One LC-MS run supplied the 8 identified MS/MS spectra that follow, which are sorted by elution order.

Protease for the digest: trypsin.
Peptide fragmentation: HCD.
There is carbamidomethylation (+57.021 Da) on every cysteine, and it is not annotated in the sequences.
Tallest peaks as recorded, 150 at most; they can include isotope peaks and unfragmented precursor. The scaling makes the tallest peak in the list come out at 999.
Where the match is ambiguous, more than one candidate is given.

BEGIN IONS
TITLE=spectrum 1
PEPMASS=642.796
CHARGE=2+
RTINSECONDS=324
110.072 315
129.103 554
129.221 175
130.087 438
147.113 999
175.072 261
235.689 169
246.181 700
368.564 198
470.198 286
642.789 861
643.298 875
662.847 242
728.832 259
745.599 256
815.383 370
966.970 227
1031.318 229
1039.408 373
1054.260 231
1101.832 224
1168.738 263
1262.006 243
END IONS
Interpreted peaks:
imm(H)	110.072
y1-H2O+	129.103
y1-NH3+	130.087
y1+	147.113
b2+	175.072
y2+	246.181
b5+	470.198
y7+	815.383
b10+	1039.408
Hits:
* SSASHHSESEVK, probable

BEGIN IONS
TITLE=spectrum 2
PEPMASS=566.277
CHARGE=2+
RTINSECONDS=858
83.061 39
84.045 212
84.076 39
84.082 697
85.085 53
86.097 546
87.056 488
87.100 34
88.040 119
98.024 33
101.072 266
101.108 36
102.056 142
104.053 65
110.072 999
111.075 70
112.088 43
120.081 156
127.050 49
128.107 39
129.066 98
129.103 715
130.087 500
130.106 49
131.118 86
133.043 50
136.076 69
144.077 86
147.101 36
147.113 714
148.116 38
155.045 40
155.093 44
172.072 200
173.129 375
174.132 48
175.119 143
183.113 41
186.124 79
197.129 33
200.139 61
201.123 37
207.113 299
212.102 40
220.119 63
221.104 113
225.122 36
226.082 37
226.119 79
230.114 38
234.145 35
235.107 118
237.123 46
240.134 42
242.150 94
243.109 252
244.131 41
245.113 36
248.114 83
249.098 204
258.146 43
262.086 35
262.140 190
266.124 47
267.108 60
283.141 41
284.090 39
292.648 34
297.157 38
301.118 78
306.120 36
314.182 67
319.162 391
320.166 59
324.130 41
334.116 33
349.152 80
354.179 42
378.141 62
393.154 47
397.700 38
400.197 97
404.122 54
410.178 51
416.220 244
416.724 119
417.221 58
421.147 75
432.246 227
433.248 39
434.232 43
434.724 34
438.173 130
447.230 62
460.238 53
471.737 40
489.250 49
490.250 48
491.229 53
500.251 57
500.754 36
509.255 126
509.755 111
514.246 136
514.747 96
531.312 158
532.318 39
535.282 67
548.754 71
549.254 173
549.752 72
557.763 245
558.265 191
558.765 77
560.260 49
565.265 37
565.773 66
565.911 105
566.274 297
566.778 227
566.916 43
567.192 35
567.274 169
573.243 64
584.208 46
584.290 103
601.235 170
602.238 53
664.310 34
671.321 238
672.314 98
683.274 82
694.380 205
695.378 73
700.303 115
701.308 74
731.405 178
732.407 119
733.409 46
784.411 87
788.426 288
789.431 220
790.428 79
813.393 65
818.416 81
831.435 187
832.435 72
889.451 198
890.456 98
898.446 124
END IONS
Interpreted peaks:
imm(E-H2O)	84.045
imm(K-NH3)	84.082
imm(K-NH3) iso1	85.085
imm(L/I)	86.097
a1+	87.056
imm(L/I) iso1	87.100
imm(D)	88.040
imm(K)	101.108
imm(E)	102.056
imm(H)	110.072
imm(H) iso1	111.075
y1-H2O+	129.103
y1-NH3+	130.087
y1-H2O+ iso1	130.106
imm(Y)	136.076
a2+	144.077
y1+	147.113
y1+ iso1	148.116
b2-NH3+	155.045
b2+	172.072
y2-H2O+	244.131
y2-NH3+	245.113
int. EH-H2O	249.098
y2+	262.140
int. EH	267.108
b3-NH3+	284.090
b3+	301.118
int. GEH-H2O	306.120
y3+	319.162
y3+ iso1	320.166
int. GEH	324.130
int. HYV	400.197
a4+	410.178
y7++	416.220
y7++ iso1	416.724
b4-NH3+	421.147
y4+	432.246
int. YVIG	433.248
b4+	438.173
y8-H2O++	471.737
y9-H2O++	500.251
y9-H2O++ iso1	500.754
y9++	509.255
y9++ iso1	509.755
y5+	531.312
y5+ iso1	532.318
parent-NH3++	557.763
parent-NH3++ iso1	558.265
parent-NH3++ iso2	558.765
parent++	566.274
parent++ iso1	566.778
parent++ iso2	567.274
a5+	573.243
b5-NH3+	584.208
b5+	601.235
b5+ iso1	602.238
a6+	672.314
b6-NH3+	683.274
y6+	694.380
y6+ iso1	695.378
b6+	700.303
b6+ iso1	701.308
b7+	813.393
y7+	831.435
y7+ iso1	832.435
Hits:
* NGEHYVIGDK, secure

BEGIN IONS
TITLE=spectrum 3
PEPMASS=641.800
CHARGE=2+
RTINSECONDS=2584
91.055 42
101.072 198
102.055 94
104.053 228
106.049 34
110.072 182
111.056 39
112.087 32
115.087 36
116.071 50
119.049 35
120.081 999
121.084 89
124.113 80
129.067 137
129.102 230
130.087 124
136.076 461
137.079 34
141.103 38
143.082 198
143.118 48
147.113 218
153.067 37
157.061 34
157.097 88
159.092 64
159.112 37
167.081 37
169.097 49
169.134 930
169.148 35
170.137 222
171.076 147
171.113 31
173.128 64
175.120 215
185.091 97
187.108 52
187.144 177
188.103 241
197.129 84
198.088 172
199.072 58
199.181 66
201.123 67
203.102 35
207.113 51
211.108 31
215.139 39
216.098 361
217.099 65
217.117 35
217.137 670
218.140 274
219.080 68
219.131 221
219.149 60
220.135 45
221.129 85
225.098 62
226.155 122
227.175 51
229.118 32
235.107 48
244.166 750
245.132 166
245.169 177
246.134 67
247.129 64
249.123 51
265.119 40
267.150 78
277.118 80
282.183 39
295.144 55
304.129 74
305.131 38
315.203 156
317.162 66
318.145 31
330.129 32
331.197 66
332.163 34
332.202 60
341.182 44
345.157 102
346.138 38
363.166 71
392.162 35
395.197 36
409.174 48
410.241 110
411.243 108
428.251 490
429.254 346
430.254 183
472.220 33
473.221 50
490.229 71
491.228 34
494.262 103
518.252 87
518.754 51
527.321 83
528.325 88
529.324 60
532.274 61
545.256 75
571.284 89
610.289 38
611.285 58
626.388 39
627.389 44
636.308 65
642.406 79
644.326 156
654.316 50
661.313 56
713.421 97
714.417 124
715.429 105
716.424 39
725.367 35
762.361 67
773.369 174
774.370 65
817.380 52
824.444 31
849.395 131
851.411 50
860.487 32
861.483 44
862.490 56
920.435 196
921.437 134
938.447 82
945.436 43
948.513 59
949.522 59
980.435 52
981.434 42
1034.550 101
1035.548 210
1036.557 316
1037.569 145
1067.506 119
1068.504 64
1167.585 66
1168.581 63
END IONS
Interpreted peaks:
imm(E)	102.055
imm(F)	120.081
imm(F) iso1	121.084
y1-H2O+	129.102
y1-NH3+	130.087
y1+	147.113
a2+	188.103
b2-H2O+	198.088
b2-NH3+	199.072
b2+	216.098
b2+ iso1	217.099
y2-H2O+	226.155
y2+	244.166
y2+ iso1	245.169
y3+	315.203
int. VDD	330.129
b3-H2O+	345.157
b3-NH3+	346.138
b3+	363.166
y5+	545.256
y6+	644.326
y7+	773.369
y7+ iso1	774.370
y8+	920.435
y8+ iso1	921.437
y9+	1067.506
y9+ iso1	1068.504
Hits:
* NTFFEVDDAPK, probable

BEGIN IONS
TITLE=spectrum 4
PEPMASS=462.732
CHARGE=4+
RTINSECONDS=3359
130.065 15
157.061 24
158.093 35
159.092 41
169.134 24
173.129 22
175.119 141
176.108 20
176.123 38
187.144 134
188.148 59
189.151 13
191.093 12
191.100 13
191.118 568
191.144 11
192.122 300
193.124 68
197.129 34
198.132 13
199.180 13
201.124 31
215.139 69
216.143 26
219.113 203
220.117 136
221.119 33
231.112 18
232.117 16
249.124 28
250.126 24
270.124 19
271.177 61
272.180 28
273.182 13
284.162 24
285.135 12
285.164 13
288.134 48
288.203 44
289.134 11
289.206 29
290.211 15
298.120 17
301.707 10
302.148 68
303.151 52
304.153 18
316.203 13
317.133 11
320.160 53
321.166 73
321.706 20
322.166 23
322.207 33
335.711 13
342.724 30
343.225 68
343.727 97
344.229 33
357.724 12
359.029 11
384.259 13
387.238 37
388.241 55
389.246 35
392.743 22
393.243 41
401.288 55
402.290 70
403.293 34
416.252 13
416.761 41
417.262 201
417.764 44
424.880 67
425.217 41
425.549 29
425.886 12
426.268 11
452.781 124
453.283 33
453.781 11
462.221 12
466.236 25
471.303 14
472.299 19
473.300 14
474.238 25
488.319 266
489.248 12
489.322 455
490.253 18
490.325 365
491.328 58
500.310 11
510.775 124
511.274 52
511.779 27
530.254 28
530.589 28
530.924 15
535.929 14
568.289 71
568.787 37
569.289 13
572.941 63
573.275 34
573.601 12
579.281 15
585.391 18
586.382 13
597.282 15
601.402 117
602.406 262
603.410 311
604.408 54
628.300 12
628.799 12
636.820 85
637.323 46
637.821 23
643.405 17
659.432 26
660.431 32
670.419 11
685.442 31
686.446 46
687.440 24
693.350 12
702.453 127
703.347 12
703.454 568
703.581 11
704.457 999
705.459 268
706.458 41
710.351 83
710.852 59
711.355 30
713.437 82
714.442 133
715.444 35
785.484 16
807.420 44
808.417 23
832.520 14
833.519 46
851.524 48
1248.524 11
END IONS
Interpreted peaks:
y1-NH3+	158.093
imm(W)	159.092
y1+	175.119
y1+ iso1	176.123
a2+	215.139
a2+ iso1	216.143
y3-NH3+	302.148
y11+++	424.880
y11+++ iso1	425.217
y11+++ iso2	425.549
y11+++ iso3	425.886
y4+	466.236
y9++	510.775
y9++ iso1	511.274
y9++ iso2	511.779
y13+++	535.929
y10++	568.289
y10++ iso1	568.787
y10++ iso2	569.289
y5+	597.282
y11-NH3++	628.300
y11-NH3++ iso1	628.799
y11++	636.820
y11++ iso1	637.323
y11++ iso2	637.821
y12++	710.351
y12++ iso1	710.852
y12++ iso2	711.355
y7+	807.420
y7+ iso1	808.417
Hits:
* IEWFHDGRPLMFGSR, probable

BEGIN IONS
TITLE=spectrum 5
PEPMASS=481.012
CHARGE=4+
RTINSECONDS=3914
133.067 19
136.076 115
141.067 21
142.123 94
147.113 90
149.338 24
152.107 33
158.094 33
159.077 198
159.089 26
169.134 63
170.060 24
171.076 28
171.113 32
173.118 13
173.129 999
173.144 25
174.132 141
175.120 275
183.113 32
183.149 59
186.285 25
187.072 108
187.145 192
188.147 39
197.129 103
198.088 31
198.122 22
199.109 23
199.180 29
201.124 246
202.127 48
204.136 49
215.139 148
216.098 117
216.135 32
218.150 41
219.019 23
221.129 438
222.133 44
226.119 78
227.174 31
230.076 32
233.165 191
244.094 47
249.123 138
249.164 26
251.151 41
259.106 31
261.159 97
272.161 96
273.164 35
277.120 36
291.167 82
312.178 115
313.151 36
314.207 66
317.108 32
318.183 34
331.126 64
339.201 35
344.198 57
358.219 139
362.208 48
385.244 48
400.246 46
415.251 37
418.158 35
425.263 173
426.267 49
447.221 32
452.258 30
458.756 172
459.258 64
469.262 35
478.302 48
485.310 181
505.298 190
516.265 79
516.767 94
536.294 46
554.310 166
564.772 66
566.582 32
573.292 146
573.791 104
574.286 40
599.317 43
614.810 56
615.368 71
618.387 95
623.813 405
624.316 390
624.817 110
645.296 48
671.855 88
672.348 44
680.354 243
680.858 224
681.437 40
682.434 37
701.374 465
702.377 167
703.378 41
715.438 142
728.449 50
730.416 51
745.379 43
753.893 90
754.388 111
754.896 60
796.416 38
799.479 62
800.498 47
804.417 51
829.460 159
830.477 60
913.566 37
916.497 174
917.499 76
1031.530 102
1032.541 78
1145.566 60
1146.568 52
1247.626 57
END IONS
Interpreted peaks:
y1-NH3+	158.094
a2+	173.129
a2+ iso1	174.132
y1+	175.120
b2-H2O+	183.113
int. LT-CO	187.145
int. LT-CO iso1	188.147
int. LT-H2O	197.129
int. TN-H2O	198.088
int. LL-CO	199.180
b2+	201.124
b2+ iso1	202.127
int. LT	215.139
int. TN	216.098
int. SK	216.135
int. TF-CO	221.129
int. TF-CO iso1	222.133
int. LL	227.174
int. ND	230.076
int. FL-CO	233.165
int. TF	249.123
int. LH	251.151
int. FL	261.159
int. FE	277.120
y2+	312.178
b3+	314.207
int. NDS	317.108
int. TND	331.126
int. LTF-H2O	344.198
int. LTF	362.208
b4+	415.251
int. TNDS	418.158
y3+	425.263
y3+ iso1	426.267
y7++	458.756
y7++ iso1	459.258
y8++	516.265
y8++ iso1	516.767
y4-H2O+	536.294
y4+	554.310
y9-NH3++	564.772
y9++	573.292
y9++ iso1	573.791
y10-H2O++	614.810
y10++	623.813
y10++ iso1	624.316
y10++ iso2	624.817
y11-NH3++	671.855
y11++	680.354
y11++ iso1	680.858
y5+	701.374
y5+ iso1	702.377
y5+ iso2	703.378
y12-NH3++	745.379
y12++	753.893
y12++ iso1	754.388
y12++ iso2	754.896
b14-H2O++	796.416
y13++	804.417
y6+	829.460
y7+	916.497
y7+ iso1	917.499
y8+	1031.530
y8+ iso1	1032.541
y9+	1145.566
y9+ iso1	1146.568
Hits:
* SLLTFLTNDSKFELHR, secure

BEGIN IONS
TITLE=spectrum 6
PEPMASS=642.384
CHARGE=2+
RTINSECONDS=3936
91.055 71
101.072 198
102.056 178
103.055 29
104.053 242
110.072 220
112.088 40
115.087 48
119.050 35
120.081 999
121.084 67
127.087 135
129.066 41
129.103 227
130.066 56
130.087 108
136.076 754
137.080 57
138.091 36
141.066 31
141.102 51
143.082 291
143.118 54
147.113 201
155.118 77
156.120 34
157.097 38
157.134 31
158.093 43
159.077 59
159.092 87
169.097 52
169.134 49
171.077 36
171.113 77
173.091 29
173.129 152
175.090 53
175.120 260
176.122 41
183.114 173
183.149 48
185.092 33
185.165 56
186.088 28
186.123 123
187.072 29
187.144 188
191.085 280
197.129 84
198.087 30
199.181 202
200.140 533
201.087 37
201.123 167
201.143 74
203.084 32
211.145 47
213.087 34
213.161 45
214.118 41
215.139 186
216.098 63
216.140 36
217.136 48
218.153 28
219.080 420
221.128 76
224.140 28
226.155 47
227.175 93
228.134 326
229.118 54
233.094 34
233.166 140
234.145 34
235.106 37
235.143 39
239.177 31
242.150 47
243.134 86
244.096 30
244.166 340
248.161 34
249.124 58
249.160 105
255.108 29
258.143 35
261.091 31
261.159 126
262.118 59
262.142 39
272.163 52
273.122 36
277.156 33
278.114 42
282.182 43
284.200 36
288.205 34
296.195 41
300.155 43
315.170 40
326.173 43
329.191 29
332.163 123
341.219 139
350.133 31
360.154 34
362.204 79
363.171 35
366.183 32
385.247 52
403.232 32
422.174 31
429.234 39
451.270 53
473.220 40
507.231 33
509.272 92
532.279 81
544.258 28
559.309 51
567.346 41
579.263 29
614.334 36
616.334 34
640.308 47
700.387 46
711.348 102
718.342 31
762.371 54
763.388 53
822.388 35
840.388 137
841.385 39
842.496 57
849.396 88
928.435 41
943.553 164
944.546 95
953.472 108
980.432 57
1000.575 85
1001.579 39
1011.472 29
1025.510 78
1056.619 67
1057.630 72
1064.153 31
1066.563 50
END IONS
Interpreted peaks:
y1-H2O+	129.103
y1-NH3+	130.087
y1+	147.113
a2+	200.140
a2+ iso1	201.143
y2-H2O+	226.155
b2+	228.134
y2+	244.166
b3+	341.219
y5+	559.309
y8+	842.496
y9+	943.553
Hits:
* NLITGLLTVDPK, secure

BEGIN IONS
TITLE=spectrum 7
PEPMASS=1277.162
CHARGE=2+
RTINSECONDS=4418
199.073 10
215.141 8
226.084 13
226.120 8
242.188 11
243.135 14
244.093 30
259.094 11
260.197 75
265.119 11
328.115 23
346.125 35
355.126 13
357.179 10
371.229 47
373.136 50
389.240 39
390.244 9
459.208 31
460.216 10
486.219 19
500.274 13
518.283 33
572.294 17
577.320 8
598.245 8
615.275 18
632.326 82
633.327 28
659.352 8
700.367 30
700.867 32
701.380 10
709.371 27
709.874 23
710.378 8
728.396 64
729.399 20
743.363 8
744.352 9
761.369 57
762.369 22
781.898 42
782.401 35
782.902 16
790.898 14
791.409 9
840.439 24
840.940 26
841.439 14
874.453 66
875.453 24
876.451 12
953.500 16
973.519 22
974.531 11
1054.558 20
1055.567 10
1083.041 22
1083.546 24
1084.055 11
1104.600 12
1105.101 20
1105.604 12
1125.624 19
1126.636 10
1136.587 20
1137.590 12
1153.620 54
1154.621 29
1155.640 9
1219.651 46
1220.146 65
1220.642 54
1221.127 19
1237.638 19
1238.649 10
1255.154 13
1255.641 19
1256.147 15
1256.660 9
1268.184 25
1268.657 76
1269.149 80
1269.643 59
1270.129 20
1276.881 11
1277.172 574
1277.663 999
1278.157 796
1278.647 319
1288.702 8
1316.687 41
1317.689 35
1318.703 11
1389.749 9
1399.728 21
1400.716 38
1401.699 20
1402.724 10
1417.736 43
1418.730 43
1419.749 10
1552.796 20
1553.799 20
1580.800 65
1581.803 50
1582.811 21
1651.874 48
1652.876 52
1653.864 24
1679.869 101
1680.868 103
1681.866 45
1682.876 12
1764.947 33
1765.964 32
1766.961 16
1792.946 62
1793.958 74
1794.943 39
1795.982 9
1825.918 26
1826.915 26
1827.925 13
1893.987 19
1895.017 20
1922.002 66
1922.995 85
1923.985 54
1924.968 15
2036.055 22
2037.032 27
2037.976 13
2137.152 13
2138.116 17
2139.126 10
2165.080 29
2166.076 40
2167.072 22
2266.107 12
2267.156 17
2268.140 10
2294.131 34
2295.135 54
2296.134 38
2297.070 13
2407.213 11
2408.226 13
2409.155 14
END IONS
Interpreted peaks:
b2-H2O+	199.073
int. EL-CO	215.141
int. EN-H2O	226.084
int. PQ	226.120
y2-H2O+	242.188
int. EL	243.135
int. EN	244.093
int. EE	259.094
y2+	260.197
int. YT	265.119
b3-H2O+	328.115
b3+	346.125
int. ENE-H2O	355.126
int. LEN	357.179
y3-H2O+	371.229
int. ENE	373.136
y3+	389.240
y3+ iso1	390.244
b4+	459.208
b4+ iso1	460.216
int. LENE	486.219
y4-H2O+	500.274
y4+	518.283
b5+	572.294
b10++	577.320
y5+	632.326
y5+ iso1	633.327
b12-H2O++	700.367
b12-NH3++	700.867
b12++	709.371
b12++ iso1	709.874
b12++ iso2	710.378
b6+	728.396
b6+ iso1	729.399
y6-H2O+	743.363
y6-NH3+	744.352
y6+	761.369
y6+ iso1	762.369
b13-H2O++	781.898
b13-H2O++ iso1	782.401
b13-H2O++ iso2	782.902
b13++	790.898
b14++	840.439
b14++ iso1	840.940
b14++ iso2	841.439
y7+	874.453
y7+ iso1	875.453
y7+ iso2	876.451
b8+	953.500
y8+	973.519
b9+	1054.558
b9+ iso1	1055.567
b18++	1083.041
b18++ iso1	1083.546
b18++ iso2	1084.055
y18++	1104.600
y18++ iso1	1105.101
y18++ iso2	1105.604
a10+	1125.624
a10+ iso1	1126.636
y9+	1136.587
y9+ iso1	1137.590
b10+	1153.620
b10+ iso1	1154.621
y20++	1219.651
y20++ iso1	1220.146
y20++ iso2	1220.642
y10+	1237.638
y10+ iso1	1238.649
parent-NH3++	1268.657
parent-NH3++ iso1	1269.149
parent-NH3++ iso2	1269.643
b11+	1316.687
b11+ iso1	1317.689
b11+ iso2	1318.703
a12+	1389.749
b12-H2O+	1399.728
b12+	1417.736
b12+ iso1	1418.730
a13+	1552.796
a13+ iso1	1553.799
b13+	1580.800
b13+ iso1	1581.803
b13+ iso2	1582.811
a14+	1651.874
a14+ iso1	1652.876
b14+	1679.869
b14+ iso1	1680.868
b14+ iso2	1681.866
b14+ iso3	1682.876
a15+	1764.947
a15+ iso1	1765.964
a15+ iso2	1766.961
b15+	1792.946
b15+ iso1	1793.958
y15+	1825.918
y15+ iso1	1826.915
y15+ iso2	1827.925
b16+	1922.002
b16+ iso1	1922.995
b16+ iso2	1923.985
b17+	2036.055
b18+	2165.080
b18+ iso1	2166.076
b18+ iso2	2167.072
b19+	2294.131
b19+ iso1	2295.135
b19+ iso2	2296.134
b20+	2407.213
b20+ iso1	2408.226
Hits:
* DTELIRPQTVYTYVLENEELK, secure

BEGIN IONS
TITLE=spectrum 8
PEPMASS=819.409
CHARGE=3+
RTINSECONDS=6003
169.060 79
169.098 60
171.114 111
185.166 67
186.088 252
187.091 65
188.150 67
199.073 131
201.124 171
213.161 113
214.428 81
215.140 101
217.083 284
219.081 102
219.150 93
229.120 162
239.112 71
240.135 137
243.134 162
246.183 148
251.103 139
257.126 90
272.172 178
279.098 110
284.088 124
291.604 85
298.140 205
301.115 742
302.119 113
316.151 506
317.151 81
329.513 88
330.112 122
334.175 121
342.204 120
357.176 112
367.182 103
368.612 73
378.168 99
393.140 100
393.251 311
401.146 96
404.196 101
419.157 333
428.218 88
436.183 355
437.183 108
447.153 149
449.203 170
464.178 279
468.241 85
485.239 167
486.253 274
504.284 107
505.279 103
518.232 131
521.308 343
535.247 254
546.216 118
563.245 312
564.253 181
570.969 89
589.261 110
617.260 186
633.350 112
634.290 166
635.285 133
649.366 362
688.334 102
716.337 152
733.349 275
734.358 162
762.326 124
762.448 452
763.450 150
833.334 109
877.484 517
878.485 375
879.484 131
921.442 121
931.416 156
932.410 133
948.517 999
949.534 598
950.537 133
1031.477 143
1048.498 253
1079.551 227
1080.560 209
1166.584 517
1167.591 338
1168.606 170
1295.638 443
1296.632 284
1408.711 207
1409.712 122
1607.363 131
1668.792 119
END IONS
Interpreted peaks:
b2-NH3+	169.060
int. VA	171.114
int. VI-CO	185.166
b2+	186.088
b2+ iso1	187.091
int. SE-H2O	199.073
int. EV-CO	201.124
int. VI	213.161
int. IE-CO	215.140
int. SE	217.083
int. SM	219.081
int. EV	229.120
int. IE	243.134
y2+	246.183
int. DY-CO	251.103
int. QQ	257.126
int. DY	279.098
b3-NH3+	284.088
int. VSE-H2O	298.140
b3+	301.115
b3+ iso1	302.119
int. VSE	316.151
int. VSE iso1	317.151
int. YVA	334.175
int. EVI	342.204
int. DLQ	357.176
int. DYV	378.168
int. NDY	393.140
y3+	393.251
int. QQF	404.196
int. ESMA	419.157
int. ADLQ	428.218
a4+	436.183
a4+ iso1	437.183
b4-NH3+	447.153
int. DYVA	449.203
b4+	464.178
int. DLQQ	485.239
y4-NH3+	504.284
y4+	521.308
b5-NH3+	546.216
b5+	563.245
b5+ iso1	564.253
b6-NH3+	617.260
b6+	634.290
y5+	649.366
b7-NH3+	716.337
b7+	733.349
b7+ iso1	734.358
y6+	762.448
y6+ iso1	763.450
y7+	877.484
y7+ iso1	878.485
y7+ iso2	879.484
b9-H2O+	931.416
y8+	948.517
b10-NH3+	1031.477
b10+	1048.498
y9+	1079.551
y9+ iso1	1080.560
y10+	1166.584
y10+ iso1	1167.591
y11+	1295.638
y11+ iso1	1296.632
y12+	1408.711
y12+ iso1	1409.712
Hits:
* ANDYVAVSEVIESMADLQQFVK, secure